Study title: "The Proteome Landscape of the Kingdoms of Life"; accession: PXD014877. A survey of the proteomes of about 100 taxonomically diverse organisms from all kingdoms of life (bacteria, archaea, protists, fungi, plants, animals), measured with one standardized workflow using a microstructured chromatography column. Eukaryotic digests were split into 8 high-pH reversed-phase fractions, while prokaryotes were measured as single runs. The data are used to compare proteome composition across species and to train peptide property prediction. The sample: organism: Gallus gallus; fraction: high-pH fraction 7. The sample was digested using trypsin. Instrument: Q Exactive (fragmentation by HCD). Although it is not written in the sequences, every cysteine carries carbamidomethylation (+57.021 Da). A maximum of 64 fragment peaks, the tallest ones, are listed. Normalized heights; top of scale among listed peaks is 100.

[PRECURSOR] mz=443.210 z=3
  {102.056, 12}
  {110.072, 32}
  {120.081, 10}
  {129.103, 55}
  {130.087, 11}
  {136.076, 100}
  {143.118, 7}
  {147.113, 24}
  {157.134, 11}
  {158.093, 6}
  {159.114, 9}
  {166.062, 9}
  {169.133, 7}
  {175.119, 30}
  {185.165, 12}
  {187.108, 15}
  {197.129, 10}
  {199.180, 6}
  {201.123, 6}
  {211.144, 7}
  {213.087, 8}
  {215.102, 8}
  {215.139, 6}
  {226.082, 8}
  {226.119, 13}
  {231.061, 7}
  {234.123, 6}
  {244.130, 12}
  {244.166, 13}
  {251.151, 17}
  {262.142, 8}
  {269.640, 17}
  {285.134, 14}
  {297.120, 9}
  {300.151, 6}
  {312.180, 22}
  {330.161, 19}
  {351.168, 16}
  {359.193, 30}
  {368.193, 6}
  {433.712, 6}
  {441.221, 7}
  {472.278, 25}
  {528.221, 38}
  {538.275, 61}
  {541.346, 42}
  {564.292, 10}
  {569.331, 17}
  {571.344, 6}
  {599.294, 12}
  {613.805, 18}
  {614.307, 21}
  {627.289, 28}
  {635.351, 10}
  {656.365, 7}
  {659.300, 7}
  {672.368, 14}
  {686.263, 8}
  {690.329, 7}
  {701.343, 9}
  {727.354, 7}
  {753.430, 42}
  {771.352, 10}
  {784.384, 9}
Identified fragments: imm E 102.056; imm H 110.072; imm F 120.081; imm Y 136.076; y1-NH3 158.093; y1 175.119; y4(2+) 269.640; b2 285.134; y2 312.180; y5(2+) 351.168; y3 441.221; b4 528.221; y4 538.275; a5 599.294; b5 627.289; y5 701.343
Top hit: HFQDVYPEHR (0.99)
Chemical formula: C60H82N18O17
Theoretical neutral mass: 1326.6105 Da
Bonds covered: 7 of 9
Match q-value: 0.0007
Neutral mass: 1326.608 Da